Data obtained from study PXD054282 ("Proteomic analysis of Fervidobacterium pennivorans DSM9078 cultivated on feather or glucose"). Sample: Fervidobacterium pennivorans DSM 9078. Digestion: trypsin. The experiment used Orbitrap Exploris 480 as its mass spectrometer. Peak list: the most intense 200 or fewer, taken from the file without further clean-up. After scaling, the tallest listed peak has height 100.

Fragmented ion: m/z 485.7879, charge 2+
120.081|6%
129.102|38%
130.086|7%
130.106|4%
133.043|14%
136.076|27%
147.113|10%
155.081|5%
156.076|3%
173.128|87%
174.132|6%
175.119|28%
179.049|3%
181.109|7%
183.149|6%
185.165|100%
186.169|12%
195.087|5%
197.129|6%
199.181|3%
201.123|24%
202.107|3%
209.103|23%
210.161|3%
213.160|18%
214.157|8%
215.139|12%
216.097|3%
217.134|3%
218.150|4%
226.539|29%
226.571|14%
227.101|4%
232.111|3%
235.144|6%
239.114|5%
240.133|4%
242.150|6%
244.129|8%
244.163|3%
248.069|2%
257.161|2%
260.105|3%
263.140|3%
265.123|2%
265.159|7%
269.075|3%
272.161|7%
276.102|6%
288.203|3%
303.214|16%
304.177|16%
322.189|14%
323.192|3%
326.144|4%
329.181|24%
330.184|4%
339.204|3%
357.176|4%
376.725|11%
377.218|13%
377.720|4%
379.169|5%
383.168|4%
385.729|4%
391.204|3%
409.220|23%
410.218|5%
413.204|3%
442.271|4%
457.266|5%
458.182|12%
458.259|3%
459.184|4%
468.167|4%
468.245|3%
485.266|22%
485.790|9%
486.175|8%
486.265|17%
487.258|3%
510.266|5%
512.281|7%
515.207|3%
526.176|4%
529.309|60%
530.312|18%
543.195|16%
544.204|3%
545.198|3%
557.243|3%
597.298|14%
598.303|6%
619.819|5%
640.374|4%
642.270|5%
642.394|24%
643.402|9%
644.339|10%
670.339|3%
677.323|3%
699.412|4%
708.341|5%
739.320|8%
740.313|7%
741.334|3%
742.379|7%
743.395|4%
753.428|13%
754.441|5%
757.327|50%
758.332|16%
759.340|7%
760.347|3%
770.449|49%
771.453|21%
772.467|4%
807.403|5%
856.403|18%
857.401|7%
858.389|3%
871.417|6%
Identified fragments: 175.119 [y1+] | 303.214 [y2+] | 529.309 [y4+] | 265.159 [y4++] | 642.394 [y5+] | 770.449 [y6+] | 385.729 [y6++] | 201.123 [b2+] | 329.181 [b3+] | 442.271 [b4+] | 512.281 [y4-NH3+] | 753.428 [y6-NH3+] | 376.725 [y6-H2O++] | 377.218 [y6-NH3++] | 173.128 [a2+] | 485.790 [prec++] | 339.204 [internal-QLP] | 468.245 [internal-QLPE] | 174.132 [a2+ M+1] | 330.184 [b3+ M+1] | 377.720 [y6-NH3++ M+1] | 530.312 [y4+ M+1] | 643.402 [y5+ M+1] | 771.453 [y6+ M+1]
Assignment: SIQLPEKR
Estimated confidence: good
Next best: nothing close
Elemental formula: C42H75N13O13
Precursor error: +0.5 ppm
Intensity explained: 34%
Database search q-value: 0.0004
Source protein: Diguanylate cyclase (GGDEF) domain-containing protein (Ferpe_0785, H9UBK9)
Position in protein: 534-541
Protein's organism: Fervidobacterium pennivorans
Neutral mass: 969.561 Da
Order not shown by the fragments: S1-I2, P5-E6